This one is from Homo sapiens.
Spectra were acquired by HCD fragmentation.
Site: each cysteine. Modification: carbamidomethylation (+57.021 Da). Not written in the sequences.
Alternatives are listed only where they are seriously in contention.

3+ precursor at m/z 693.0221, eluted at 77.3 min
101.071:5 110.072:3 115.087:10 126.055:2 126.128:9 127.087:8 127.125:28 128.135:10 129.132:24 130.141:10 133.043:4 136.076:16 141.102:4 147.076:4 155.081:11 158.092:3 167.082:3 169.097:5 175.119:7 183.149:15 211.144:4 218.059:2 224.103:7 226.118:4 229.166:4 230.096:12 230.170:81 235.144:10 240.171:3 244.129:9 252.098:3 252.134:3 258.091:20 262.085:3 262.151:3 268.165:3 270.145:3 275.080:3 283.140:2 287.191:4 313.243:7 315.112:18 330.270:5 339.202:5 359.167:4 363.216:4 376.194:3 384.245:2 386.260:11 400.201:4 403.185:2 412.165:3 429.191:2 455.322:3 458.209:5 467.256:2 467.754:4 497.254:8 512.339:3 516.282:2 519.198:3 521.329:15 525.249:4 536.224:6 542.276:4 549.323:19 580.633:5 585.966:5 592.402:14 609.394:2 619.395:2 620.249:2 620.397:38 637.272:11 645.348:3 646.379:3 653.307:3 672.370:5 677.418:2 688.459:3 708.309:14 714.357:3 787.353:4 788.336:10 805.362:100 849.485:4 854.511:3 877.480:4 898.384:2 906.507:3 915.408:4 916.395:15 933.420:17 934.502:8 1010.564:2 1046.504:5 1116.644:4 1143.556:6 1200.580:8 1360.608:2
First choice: TKVYKPCGPIQPATCNSR, probability 90%
Calculated mass: 2076.0245 Da
Error: +9.6 ppm
Matched intensity: 36%
Source protein: Mucin-5B (MUC5B, Q9HC84)
Identified fragments: {"101.07": "imm Q", "133.04": "imm C(cam)", "136.08": "imm Y", "158.09": "y1-NH3", "175.12": "y1", "252.13": "int. PAT-H2O", "262.15": "y2", "268.17": "int. GPI", "270.15": "int. PAT", "315.11": "int. PCG", "339.20": "int. PIQ", "359.17": "y3-NH3", "376.19": "y3", "403.19": "y7^2+", "412.17": "int. PCGP", "458.21": "y8-H2O^2+", "519.20": "y4-NH3", "525.25": "int. PCGPI", "536.22": "y4", "620.25": "y5-NH3", "637.27": "y5", "653.31": "int. PCGPIQ", "708.31": "y6", "787.35": "y7-H2O", "788.34": "y7-NH3", "805.36": "y7", "915.41": "y8-H2O", "916.40": "y8-NH3", "933.42": "y8", "1046.50": "y9", "1143.56": "y10", "1200.58": "y11", "1360.61": "y12"}